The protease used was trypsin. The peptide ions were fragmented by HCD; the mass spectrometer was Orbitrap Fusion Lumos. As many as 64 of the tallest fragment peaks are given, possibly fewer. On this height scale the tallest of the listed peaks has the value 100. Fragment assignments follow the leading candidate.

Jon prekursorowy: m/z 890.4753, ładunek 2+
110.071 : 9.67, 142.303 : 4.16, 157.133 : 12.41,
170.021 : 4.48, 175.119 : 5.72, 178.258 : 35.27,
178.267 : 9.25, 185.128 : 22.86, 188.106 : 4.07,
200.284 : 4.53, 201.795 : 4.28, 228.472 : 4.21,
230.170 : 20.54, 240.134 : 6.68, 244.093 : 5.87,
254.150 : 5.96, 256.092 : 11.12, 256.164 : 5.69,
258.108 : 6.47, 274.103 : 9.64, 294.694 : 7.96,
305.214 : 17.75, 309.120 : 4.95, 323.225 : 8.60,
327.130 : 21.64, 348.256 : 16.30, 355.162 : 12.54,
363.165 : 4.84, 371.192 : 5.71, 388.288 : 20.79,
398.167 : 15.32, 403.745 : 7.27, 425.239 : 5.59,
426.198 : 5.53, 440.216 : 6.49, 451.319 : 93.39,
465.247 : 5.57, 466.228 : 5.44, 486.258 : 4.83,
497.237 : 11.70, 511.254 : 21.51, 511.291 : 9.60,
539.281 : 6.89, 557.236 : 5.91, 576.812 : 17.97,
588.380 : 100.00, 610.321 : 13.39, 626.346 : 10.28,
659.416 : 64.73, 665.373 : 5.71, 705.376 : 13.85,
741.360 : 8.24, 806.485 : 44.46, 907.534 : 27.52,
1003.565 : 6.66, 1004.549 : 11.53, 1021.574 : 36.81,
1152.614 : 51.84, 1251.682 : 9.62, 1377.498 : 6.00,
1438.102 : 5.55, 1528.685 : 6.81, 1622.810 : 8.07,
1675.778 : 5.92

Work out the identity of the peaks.
* 588.380 = y2
* 451.319 = y1
* 659.416 = y3
* 1152.614 = y7
* 806.485 = y4
* 1021.574 = y6
* 907.534 = y5
* 185.128 = b2
* 511.254 = b6-H2O
* 576.812 = y7(2+)
* 305.214 = whole tag
* 705.376 = y10(2+)
* 610.321 = b7-H2O
* 157.133 = a2
* 1004.549 = y6-NH3
* 256.092 = internal DGT-H2O
* 626.346 = y8(2+)
* 110.071 = H immonium
* 274.103 = internal DGT
* 1251.682 = y8
* 741.360 = b8-H2O
* 1003.565 = y6-H2O
* 258.108 = internal AAD
* 244.093 = internal ADG
* 371.192 = b4
* 256.164 = b3
* 363.165 = internal NTF

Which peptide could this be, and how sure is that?
LAADGTVMNTFAHK[+304.2071], confident

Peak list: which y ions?
y1, y2, y3, y4, y5, y6, y7, y8 and y10.

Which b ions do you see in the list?
b2, b3 and b4.